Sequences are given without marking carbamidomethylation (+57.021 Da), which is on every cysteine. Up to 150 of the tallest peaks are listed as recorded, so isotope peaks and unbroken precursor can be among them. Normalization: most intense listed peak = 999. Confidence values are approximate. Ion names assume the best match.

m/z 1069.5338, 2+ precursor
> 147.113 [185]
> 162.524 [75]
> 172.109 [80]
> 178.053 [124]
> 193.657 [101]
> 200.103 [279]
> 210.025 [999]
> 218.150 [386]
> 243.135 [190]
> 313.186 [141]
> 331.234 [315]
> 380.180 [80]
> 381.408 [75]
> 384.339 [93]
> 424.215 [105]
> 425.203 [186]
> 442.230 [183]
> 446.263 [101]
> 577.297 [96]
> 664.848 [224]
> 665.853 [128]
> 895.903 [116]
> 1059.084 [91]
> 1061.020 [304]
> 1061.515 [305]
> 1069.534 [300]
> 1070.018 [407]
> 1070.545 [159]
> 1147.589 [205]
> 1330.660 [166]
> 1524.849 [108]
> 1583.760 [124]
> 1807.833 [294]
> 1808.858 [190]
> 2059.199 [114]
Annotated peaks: 147.113 = y1, 218.150 = y2, 331.234 = y3, 446.263 = y4, 577.297 = y5, 1583.760 = y13, 200.103 = b2, 313.186 = b3, 442.230 = b4, 1807.833 = b15, 424.215 = b4-18, 425.203 = b4-17, 895.903 = b15-17^2, 172.109 = a2, 1061.020 = parent-17^2, 1069.534 = parent^2, 243.135 = int LE, 1061.515 = parent-17^2 isotope
Possible sequences:
  QALELSYTQRQNEMDIAK [0.99]
Modified residues: none; Calculated mass: 2137.0474 Da; Precursor error: +2.7 ppm; Backbone bonds with an ion: 9 of 17; From protein: Major vault protein (LtaPh_0500700, A0A640KE01); Residues: 745-762; Stretches of unproven order: Q1-A2, S6-E13

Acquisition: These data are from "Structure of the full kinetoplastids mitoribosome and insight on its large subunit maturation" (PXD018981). The study's record names Leishmania tarentolae and Trypanosoma cruzi cruzi. The digest was prepared with trypsin. Peptides were fragmented with HCD and the spectra were recorded on Q Exactive.